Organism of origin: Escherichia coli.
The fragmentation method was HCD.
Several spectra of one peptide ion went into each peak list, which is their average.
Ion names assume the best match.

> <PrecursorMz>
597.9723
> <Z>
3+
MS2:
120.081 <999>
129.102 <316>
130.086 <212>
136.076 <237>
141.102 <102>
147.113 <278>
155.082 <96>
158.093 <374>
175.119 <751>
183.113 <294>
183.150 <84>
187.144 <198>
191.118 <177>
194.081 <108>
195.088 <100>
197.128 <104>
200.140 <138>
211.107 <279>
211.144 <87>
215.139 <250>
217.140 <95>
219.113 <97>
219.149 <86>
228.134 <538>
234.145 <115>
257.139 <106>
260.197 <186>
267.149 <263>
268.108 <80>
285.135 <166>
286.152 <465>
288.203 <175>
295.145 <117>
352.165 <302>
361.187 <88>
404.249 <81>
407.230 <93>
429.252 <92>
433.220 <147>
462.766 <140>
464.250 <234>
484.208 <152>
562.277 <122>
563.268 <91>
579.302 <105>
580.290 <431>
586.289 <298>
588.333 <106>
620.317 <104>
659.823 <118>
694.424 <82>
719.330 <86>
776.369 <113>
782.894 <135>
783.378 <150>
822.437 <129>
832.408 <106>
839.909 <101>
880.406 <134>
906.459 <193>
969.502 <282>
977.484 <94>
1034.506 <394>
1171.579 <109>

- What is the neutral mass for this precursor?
  The calculation (m/z − 1.00728) × 3 returns 1790.895 Da.

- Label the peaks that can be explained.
  120.081 -> Imm-F | 129.102 -> y1-H2O | 130.086 -> y1-NH3 | 147.113 -> y1 | 200.140 -> a2 | 211.107 -> b2-NH3 | 228.134 -> b2 | 260.197 -> y2 | 286.152 -> y5-NH3^2 | 361.187 -> NFV internal | 586.289 -> y12^2 | 588.333 -> y5 | 659.823 -> y13^2 | 782.894 -> y15^2 | 839.909 -> y16^2 | 977.484 -> y10 | 1034.506 -> y11 | 1171.579 -> y12

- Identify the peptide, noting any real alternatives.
  LNFVFHGGSGSTAQEIK
How sure: 0.99
Close rivals: none

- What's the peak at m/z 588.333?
  For m/z 588.333, the assignment is y5: the last 5 residues (AQEIK), charge 1+.

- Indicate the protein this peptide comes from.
  Fructose-bisphosphate aldolase class 2 (fbaA, P0AB71), residues 260 to 276.